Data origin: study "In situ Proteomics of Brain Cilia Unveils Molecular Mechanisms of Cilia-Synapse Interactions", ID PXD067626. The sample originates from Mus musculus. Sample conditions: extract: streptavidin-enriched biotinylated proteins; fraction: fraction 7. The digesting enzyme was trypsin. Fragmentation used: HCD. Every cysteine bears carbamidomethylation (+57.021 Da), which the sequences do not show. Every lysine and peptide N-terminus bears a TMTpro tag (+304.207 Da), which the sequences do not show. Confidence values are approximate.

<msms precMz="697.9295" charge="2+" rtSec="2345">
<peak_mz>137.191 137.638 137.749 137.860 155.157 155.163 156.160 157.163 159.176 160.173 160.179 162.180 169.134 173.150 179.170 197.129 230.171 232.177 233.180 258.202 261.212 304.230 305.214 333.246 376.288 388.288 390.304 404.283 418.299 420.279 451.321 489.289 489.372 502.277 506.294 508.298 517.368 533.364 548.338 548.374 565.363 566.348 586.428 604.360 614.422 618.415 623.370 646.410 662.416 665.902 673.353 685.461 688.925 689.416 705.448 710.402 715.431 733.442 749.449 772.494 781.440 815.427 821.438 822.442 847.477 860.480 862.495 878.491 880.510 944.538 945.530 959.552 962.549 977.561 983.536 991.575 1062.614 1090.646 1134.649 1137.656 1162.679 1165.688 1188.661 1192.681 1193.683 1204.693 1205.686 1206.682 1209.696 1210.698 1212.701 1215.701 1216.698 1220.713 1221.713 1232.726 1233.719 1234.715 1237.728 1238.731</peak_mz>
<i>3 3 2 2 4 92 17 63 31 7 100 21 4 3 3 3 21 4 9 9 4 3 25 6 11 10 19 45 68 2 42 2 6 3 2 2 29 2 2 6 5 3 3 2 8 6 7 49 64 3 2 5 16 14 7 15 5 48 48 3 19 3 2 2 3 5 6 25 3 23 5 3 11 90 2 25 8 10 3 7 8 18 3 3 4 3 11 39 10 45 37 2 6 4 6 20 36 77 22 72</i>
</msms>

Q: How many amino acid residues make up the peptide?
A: Residues: 8.

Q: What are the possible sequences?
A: LPVASGDK [near certain, 99%]

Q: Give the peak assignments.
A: 451.321 = y1 +K, 566.348 = y2 +D, 623.370 = y3 +G, 710.402 = y4 +S, 781.440 = y5 +A, 880.510 = y6 +V, 977.561 = y7 +P, 489.289 = y7(2+), 418.299 = b1 +L, 614.422 = b3 +PV, 685.461 = b4 +A, 772.494 = b5 +S, 944.538 = b7 +GD, 548.338 = y2-H2O, 862.495 = y6-H2O, 959.552 = y7-H2O, 390.304 = a1, 586.428 = a3, 688.925 = precursor-H2O(2+), 689.416 = precursor-NH3(2+), 305.214 = cleaved tag